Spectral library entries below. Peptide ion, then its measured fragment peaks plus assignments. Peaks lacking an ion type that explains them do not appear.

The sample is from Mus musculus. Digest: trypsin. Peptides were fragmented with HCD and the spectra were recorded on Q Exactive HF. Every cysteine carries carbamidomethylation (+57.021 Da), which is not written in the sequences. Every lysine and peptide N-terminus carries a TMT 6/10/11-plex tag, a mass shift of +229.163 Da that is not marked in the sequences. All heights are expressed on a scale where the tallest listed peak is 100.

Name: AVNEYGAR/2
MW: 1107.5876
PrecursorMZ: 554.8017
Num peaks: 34
136.076 75 Y immonium
157.108 3 y1-H2O
158.092 57 y1-NH3
175.119 93 y1
214.119 12 int. VN
216.098 3 int. NE-CO
221.092 12 int. YG
226.082 2 int. NE-H2O
229.130 16 y2-NH3
230.170 100 cleaved tag
244.093 19 int. NE
246.156 6 y2
273.212 28 a1
286.151 24 y3-NH3
292.129 6 int. YGA
301.207 51 b1
303.177 10 y3
343.162 12 int. VNE
372.281 9 a2
400.276 34 b2
407.156 5 int. NEY
449.214 21 y4-NH3
466.241 52 y4
486.324 9 a3
514.319 58 b3
595.283 7 y5
615.367 31 a4
643.362 86 b4
692.299 10 y6-NH3
709.326 8 y6
778.429 10 a5
806.426 11 b5
808.395 14 y7
863.447 25 b6
Confidence: secure

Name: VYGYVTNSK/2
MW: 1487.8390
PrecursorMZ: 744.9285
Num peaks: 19
136.076 14 Y immonium
230.170 100 cleaved tag
301.243 27 a1
329.238 32 b1
376.276 13 y1
384.155 2 int. YGY
463.309 4 y2
464.307 7 a2
492.302 9 b2
549.322 11 b3
577.352 5 y3
678.400 11 y4
684.393 11 a4
712.389 14 b4
783.460 2 a5
811.455 6 b5
997.553 6 y7
1026.543 3 b7
1160.613 6 y8
Confidence: secure

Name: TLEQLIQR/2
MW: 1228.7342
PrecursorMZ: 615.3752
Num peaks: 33
157.108 5 y1-H2O
158.093 16 y1-NH3
175.119 89 y1
214.155 4 int. QL-CO
215.139 5 int. LE-CO
230.170 55 cleaved tag
240.098 7 int. EQ-H2O
242.150 14 int. QL
243.134 9 int. LE
258.109 11 int. EQ
286.151 28 y2-NH3
303.178 13 y2
303.223 15 a1
331.218 28 b1
353.182 7 int. LEQ-H2O
355.234 6 int. QLI
371.193 21 int. LEQ
399.235 7 y3-NH3
416.262 12 y3
416.306 6 a2
444.302 24 b2
484.277 8 int. LEQL
529.345 8 y4
545.350 9 a3
573.345 62 b3
657.405 20 y5
673.409 14 a4
701.404 100 b4
786.446 11 y6
786.493 15 a5
814.488 45 b5
899.531 14 y7
927.571 9 b6
Confidence: secure